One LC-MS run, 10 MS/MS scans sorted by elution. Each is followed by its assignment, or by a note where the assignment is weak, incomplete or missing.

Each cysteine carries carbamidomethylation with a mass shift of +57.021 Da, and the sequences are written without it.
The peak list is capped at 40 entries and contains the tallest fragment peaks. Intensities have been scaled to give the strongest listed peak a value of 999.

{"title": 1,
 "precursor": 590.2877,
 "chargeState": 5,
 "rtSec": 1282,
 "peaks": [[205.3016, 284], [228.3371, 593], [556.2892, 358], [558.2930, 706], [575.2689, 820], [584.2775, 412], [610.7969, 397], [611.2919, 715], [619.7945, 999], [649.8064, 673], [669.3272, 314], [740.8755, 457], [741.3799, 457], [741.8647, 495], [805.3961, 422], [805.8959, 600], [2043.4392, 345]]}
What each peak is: {"y_14 2+": 740.8755, "y_15 2+ +E": 805.3961, "b_10 2+": 584.2775, "b_11 2+ +A": 619.7945, "b_12 2+ +V": 669.3272, "b_10-H2O 2+": 575.2689, "b_11-H2O 2+": 610.7969, "b_11-NH3 2+": 611.2919, "y_14 2+ isotope": 741.3799, "y_15 2+ isotope": 805.8959}
Proposed peptide: LQRHEEGSETAVEGGQQASGEHQTRPK via the M+1 peak
Probability: 60%

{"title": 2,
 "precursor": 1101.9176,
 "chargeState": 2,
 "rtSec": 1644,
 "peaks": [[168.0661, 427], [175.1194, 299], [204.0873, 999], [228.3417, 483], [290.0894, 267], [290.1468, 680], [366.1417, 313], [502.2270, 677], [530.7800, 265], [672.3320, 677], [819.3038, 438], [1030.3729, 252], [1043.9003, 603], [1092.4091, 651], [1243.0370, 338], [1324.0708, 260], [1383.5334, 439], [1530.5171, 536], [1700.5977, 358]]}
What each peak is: {"y_1 +R": 175.1194, "y_2 +D": 290.1468, "y_4 +PD": 502.2270, "y_6 +GI": 672.3320, "y_12": 1383.5334, "y_19 2+": 1043.9003, "b_8": 819.3038, "b_14": 1530.5171, "b_16 +GI": 1700.5977, "prec-H2O 2+": 1092.4091}
Proposed peptide: DGKGDACDHDDDNDGIPDDR via the M+1 peak
Probability: 90%
Order not shown by the fragments: G2-D8, H9-D14, G15-I16, P17-D18

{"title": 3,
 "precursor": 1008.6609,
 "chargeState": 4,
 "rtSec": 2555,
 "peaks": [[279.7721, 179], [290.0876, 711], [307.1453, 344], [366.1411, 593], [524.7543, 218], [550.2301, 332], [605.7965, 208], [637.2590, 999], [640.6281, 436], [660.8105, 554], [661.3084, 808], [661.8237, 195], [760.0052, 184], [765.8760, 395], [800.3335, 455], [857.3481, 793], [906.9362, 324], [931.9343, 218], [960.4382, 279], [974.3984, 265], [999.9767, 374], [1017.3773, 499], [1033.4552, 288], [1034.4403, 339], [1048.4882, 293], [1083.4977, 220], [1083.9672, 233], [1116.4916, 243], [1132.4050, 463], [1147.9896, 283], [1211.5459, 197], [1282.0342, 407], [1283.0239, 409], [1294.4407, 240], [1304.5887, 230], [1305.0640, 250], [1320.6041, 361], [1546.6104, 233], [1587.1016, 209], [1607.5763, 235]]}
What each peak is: {"y_2 +CK": 307.1453, "y_4 +DQ": 550.2301, "y_5 +S": 637.2590, "y_6 +Y": 800.3335, "y_7 +G": 857.3481, "y_8 +C": 1017.3773, "y_9 +D": 1132.4050, "b_8": 1048.4882, "b_8 2+": 524.7543, "b_11 +SGQ": 1320.6041, "b_11 2+": 660.8105, "b_13 2+ +PI": 765.8760, "b_18 2+": 1033.4552, "b_21 2+ +VEQ": 1211.5459, "b_23 2+ +GE": 1304.5887, "b_11 2+ isotope": 661.3084}
Proposed peptide: KRNNCFVESGQPICGNGM[+15.9949]VEQGEECDCGYSDQCK via the M+3 peak
Probability: 70%
Next best: KRNNCFVESGQPICGN[+0.9840]GM[+15.9949]VEQGEECDCGYSDQCK via the M+2 peak, 20%
Deamidation and a 13C precursor both add about 1 Da.

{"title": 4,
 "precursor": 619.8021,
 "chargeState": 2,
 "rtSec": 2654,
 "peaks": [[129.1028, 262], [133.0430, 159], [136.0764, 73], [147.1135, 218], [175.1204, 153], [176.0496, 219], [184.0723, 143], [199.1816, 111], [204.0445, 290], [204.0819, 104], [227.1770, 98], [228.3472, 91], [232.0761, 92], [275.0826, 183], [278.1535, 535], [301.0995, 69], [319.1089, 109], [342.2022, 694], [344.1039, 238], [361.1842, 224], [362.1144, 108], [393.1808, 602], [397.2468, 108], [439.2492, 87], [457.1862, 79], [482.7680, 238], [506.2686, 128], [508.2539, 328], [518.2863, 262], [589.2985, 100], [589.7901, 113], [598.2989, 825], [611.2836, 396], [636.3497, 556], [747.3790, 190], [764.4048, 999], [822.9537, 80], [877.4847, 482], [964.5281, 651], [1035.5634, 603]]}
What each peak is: {"y_1 +R": 175.1204, "y_3 +GE": 361.1842, "y_4 +F": 508.2539, "y_5 +K": 636.3497, "y_6 +Q": 764.4048, "y_7 +I": 877.4847, "y_7 2+": 439.2492, "y_8 +S": 964.5281, "y_8 2+": 482.7680, "y_9 +A": 1035.5634, "y_9 2+": 518.2863, "b_1 +[+43.0058]-C": 204.0445, "b_2 +A": 275.0826, "b_3 +S": 362.1144, "y_6-NH3": 747.3790, "b_3-H2O": 344.1039, "b_4-H2O": 457.1862, "a_1": 176.0496, "prec-NH3 2+": 611.2836, "immonium C(cam)": 133.0430}
Proposed peptide: [+43.0058]-CASIQKFGER
Probability: 65%
Next best: [+43.0058]-CASLQKFGER, 25%
The sequence fits with Ile and with Leu.

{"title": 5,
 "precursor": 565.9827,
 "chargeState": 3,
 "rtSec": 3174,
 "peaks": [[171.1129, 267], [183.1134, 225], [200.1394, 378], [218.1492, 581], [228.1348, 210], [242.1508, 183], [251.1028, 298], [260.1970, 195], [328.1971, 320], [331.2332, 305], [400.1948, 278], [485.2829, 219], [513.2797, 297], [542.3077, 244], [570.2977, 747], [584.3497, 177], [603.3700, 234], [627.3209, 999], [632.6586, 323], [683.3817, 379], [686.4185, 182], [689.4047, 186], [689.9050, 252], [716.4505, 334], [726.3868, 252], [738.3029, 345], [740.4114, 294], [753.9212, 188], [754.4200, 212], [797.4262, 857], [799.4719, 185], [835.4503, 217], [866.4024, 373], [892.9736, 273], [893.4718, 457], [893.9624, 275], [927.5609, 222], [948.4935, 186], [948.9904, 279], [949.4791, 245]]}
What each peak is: {"y_2 +IK": 260.1970, "y_5 +TIE": 603.3700, "y_6 +L": 716.4505, "b_2 +SY": 251.1028, "b_6": 738.3029, "b_7 +K": 866.4024}
Proposed peptide: SYRSEDKILTIEIK via the M+1 peak
Probability: 90%
Order not shown by the fragments: S1-Y2, R3-D6, T10-E12, I13-K14

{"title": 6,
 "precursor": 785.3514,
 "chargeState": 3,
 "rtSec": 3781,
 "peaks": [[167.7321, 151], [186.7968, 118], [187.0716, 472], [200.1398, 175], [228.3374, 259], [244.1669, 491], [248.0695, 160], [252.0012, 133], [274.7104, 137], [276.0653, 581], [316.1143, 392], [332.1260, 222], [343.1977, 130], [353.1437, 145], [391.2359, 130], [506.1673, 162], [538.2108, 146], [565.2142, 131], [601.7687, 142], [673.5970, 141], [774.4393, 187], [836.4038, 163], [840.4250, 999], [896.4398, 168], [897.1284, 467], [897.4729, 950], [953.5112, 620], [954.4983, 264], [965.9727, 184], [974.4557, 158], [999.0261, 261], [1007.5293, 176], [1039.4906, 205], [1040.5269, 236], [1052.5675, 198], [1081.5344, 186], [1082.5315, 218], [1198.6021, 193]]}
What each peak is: {"y_2 +PK": 244.1669, "y_3 +F": 391.2359, "y_8": 840.4250, "y_9 +I": 953.5112, "y_10 +V": 1052.5675, "y_17 2+": 965.9727, "y_18 2+ +F": 1039.4906, "b_2 +DC": 276.0653, "b_4-H2O": 506.1673, "a_2": 248.0695}
Proposed peptide: DCFTCSNCKQVIGTGSFFPK via the M+1 peak
Probability: 90%
Order not shown by the fragments: D1-C2, T4-Q10, G13-F17, P19-K20

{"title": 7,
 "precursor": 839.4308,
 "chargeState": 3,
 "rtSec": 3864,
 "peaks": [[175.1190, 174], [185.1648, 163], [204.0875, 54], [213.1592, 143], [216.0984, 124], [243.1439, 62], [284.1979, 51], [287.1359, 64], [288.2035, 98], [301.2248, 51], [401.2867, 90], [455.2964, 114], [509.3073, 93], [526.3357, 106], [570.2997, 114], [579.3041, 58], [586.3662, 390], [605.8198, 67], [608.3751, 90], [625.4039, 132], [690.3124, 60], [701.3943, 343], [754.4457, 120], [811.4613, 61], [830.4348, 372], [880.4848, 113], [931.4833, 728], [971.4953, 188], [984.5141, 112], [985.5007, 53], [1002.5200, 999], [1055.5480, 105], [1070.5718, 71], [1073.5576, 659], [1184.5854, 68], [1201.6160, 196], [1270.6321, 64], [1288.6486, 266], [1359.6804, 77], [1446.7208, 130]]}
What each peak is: {"y_1 +R": 175.1190, "y_2 +L": 288.2035, "y_3 +L": 401.2867, "y_5 +GQ": 586.3662, "y_6 +D": 701.3943, "y_7 +E": 830.4348, "y_8 +T": 931.4833, "y_9 +A": 1002.5200, "y_10 +A": 1073.5576, "y_11 +Q": 1201.6160, "y_12 +S": 1288.6486, "y_13 +A": 1359.6804, "y_14 +S": 1446.7208, "b_2 +LV": 213.1592, "b_3 +A": 284.1979, "b_4 +K[+43.0058]": 455.2964, "b_5 +A": 526.3357, "b_6 +V": 625.4039, "b_7 +E": 754.4457, "b_8 +G": 811.4613, "b_9 +C": 971.4953, "b_10 +V": 1070.5718, "b_11 2+ +S": 579.3041, "y_9-H2O": 984.5141, "y_9-NH3": 985.5007, "y_10-H2O": 1055.5480, "y_11-NH3": 1184.5854, "y_12-H2O": 1270.6321, "b_5-NH3": 509.3073, "b_6-NH3": 608.3751, "b_11-H2O 2+": 570.2997, "b_12-H2O 2+": 605.8198, "a_2": 185.1648, "int(SQ)": 216.0984, "int(AK[+43.0058])": 243.1439, "int(ASQ)": 287.1359}
Proposed peptide: LVAK[+43.0058]AVEGCVSASQAATEDGQLLR
Probability: 90%
Order not shown by the fragments: L1-V2, G20-Q21

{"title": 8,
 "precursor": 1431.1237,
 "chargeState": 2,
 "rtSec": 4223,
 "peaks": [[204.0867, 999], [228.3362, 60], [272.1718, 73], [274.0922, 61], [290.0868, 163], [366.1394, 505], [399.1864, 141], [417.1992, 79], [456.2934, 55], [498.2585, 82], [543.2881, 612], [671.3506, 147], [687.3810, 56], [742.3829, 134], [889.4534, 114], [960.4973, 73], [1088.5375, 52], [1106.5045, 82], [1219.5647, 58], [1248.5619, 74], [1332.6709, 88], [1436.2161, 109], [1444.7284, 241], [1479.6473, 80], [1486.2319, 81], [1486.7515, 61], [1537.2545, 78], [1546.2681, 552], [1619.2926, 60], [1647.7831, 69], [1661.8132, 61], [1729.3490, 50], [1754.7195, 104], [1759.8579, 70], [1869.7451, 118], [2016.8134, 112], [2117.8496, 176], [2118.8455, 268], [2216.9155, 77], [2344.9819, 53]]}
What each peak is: {"y_2 +PR": 272.1718, "y_5 +PSS": 543.2881, "y_6 +Q": 671.3506, "y_7 +A": 742.3829, "y_8 +F": 889.4534, "y_9 +A": 960.4973, "y_10 +Q": 1088.5375, "y_11 +C": 1248.5619, "y_13 +CA": 1479.6473, "y_15 +CD": 1754.7195, "y_16 +D": 1869.7451, "y_17 +F": 2016.8134, "y_18 +T": 2117.8496, "y_19 +V": 2216.9155, "y_20 +Q": 2344.9819, "b_4": 417.1992, "b_18": 2118.8455, "b_4-H2O": 399.1864, "b_5-H2O": 498.2585}
Proposed peptide: DSLTVQVTFDCDCACQAFAQPSSPR via the M+1 peak
Probability: 99%
Order not shown by the fragments: D1-T4, C11-D12, C13-A14, P21-S23, P24-R25

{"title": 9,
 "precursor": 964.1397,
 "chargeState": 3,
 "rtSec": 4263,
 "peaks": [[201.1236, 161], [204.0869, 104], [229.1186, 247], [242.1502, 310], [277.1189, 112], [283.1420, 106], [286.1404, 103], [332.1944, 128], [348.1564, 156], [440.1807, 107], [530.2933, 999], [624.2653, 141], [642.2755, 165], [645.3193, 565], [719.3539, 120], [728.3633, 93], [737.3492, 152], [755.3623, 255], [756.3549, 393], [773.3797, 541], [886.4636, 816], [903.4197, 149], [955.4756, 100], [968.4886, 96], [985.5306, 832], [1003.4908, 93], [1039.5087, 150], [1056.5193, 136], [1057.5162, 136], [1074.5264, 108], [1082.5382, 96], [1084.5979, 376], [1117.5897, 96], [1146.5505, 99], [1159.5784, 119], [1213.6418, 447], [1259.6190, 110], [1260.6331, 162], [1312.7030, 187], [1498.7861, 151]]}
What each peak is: {"y_3 +GQK": 332.1944, "y_5 +PT": 530.2933, "y_6 +D": 645.3193, "y_7 +Q": 773.3797, "y_8 +I": 886.4636, "y_9 +V": 985.5306, "y_10 +V": 1084.5979, "y_11 +E": 1213.6418, "y_12 +V": 1312.7030, "y_14 +GE": 1498.7861, "b_5": 642.2755, "b_6 +I": 755.3623, "b_8 +FT": 1003.4908, "b_9 +A": 1074.5264, "y_7-NH3": 756.3549, "b_3-H2O": 348.1564, "b_5-H2O": 624.2653, "b_6-H2O": 737.3492, "b_9-H2O": 1056.5193, "int(EV-CO)": 201.1236, "int(EV)": 229.1186, "int(IQ)": 242.1502, "int(FE)": 277.1189, "int(GEV)": 286.1404, "int(YFE)": 440.1807, "b_9-H2O isotope": 1057.5162}
Proposed peptide: TTYFEIFTAGAGMGEVEVVIQDPTGQK via the M+2 peak
Probability: 99%
Order not shown by the fragments: T1-E5, F7-T8, G10-M13, G14-E15, P23-T24, G25-K27

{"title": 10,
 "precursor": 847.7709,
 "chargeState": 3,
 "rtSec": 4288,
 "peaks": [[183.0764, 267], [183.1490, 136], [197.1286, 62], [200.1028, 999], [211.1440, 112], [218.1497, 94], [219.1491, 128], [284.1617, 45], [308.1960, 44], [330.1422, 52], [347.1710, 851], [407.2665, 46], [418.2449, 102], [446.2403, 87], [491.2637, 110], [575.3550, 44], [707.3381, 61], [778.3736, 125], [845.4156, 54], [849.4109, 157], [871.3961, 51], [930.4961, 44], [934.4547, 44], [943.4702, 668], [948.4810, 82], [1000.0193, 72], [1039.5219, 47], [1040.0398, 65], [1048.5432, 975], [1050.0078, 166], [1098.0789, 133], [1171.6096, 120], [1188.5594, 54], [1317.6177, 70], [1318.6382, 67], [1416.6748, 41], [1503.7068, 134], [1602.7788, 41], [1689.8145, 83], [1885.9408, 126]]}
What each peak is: {"y_2 +AK": 218.1497, "y_4 +CI": 491.2637, "y_6 +TD": 707.3381, "y_7 +A": 778.3736, "y_8 +A": 849.4109, "y_9 +V": 948.4810, "y_12 +E[+21.9819]FA": 1317.6177, "y_13 +V": 1416.6748, "y_14 +S": 1503.7068, "y_15 +V": 1602.7788, "y_16 +S": 1689.8145, "y_16 2+": 845.4156, "y_18 +PV": 1885.9408, "y_18 2+": 943.4702, "y_19 2+ +L": 1000.0193, "y_20 2+ +P": 1048.5432, "y_21 2+ +V": 1098.0789, "y_22 2+ +F": 1171.6096, "b_2 +AQ": 200.1028, "b_3 +F": 347.1710, "b_4 +V": 446.2403, "y_18-H2O 2+": 934.4547, "y_20-H2O 2+": 1039.5219, "y_20-NH3 2+": 1040.0398, "b_2-NH3": 183.0764, "b_3-NH3": 330.1422, "a_4": 418.2449, "int(PL-CO)": 183.1490, "int(VP)": 197.1286, "int(PL)": 211.1440, "int(PVS)": 284.1617, "int(PLP)": 308.1960, "int(VPLP)": 407.2665}
Proposed peptide: AQFVPLPVSVSVEFAVAATDCIAK and a sodium ion in place of a proton (+21.982 Da), position not fixed by the fragments
Probability: 90%

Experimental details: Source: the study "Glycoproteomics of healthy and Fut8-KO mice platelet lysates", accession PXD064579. Sample: Mus musculus. The study checks by N-glycoproteomics whether knocking out Fut8, the enzyme that adds core fucose, removes core fucosylation from mouse platelet proteins. Platelet lysates from healthy wild-type mice (n = 3) and Fut8 knockout mice (n = 3) were compared. Sample details: material: platelet lysate; extract: HILIC glycopeptide enrichment of tryptic peptides. The protease used was trypsin. Fragment spectra were generated by HCD and measured on Orbitrap Exploris 480.